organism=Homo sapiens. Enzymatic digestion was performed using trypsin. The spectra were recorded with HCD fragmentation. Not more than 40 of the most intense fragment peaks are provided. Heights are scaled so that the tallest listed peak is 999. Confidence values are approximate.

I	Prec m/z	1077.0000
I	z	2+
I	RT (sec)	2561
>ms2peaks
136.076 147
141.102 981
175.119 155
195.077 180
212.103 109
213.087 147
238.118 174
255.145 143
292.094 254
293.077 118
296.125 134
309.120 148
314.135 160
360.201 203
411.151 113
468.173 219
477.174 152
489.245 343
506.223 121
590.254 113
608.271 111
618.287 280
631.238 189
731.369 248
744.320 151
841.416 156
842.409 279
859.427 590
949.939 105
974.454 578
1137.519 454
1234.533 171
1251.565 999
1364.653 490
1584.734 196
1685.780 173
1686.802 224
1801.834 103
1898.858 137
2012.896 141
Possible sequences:
* (+42.01)-VNPDTGYINYDQLEENAR (90%)
Modified residues: acetylation on the N-terminus
Calculated mass: 2151.9709 Da
Bond coverage: 12 of 17
From protein: Serine hydroxymethyltransferase, cytosolic (SHMT1, P34896)
Residues: 174-191
Precursor neutral mass: 2151.985 Da
Order not shown by the fragments: V1-D4, G6-Y7, N16-A17
Fragment annotation: 136.076: immonium Y, 175.119: y1, 212.103: internal-NP, 213.087: internal-PD, 238.118: b2-H2O, 296.125: internal-PDT-H2O, 314.135: internal-PDT, 360.201: y3, 489.245: y4, 506.223: internal-INYD, 608.271: b6-H2O, 618.287: y5, 731.369: y6, 841.416: y7-H2O, 842.409: y7-NH3, 859.427: y7, 974.454: y8, 1137.519: y9, 1234.533: y10-NH3, 1251.565: y10, 1364.653: y11, 1584.734: y13, 1685.780: y14